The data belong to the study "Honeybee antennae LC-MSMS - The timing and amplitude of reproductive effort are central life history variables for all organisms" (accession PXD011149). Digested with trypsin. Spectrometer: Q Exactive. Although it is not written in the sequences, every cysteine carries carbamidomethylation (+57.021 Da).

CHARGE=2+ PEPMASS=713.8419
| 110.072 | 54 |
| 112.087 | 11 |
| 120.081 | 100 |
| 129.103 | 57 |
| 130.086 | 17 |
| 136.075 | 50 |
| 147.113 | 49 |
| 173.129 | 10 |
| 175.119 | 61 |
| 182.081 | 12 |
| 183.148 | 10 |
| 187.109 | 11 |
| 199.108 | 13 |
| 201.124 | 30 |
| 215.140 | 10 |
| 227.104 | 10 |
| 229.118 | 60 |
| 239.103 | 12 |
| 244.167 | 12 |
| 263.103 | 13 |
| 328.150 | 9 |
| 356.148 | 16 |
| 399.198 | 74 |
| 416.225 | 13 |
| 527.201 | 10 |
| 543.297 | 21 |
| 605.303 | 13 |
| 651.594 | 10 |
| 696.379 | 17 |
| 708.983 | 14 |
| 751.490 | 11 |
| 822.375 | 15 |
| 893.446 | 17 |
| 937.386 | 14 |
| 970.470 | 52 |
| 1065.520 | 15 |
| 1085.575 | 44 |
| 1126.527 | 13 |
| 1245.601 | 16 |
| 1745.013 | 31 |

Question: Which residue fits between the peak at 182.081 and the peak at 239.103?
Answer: Gap of 57.022 observed, consistent with residue mass 57.021 for glycine (G).

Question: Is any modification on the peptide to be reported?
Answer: Negative.

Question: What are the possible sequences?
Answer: FDVSRPPGNFAGY, probability 99%

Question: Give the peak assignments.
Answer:
112.087	immonium R-NH3
120.081	immonium F
136.075	immonium Y
182.081	y1
239.103	y2
263.103	b2
605.303	b5
822.375	y8
970.470	b9
1065.520	y10
1245.601	b12

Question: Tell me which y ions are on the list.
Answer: y1, y2, y8 and y10.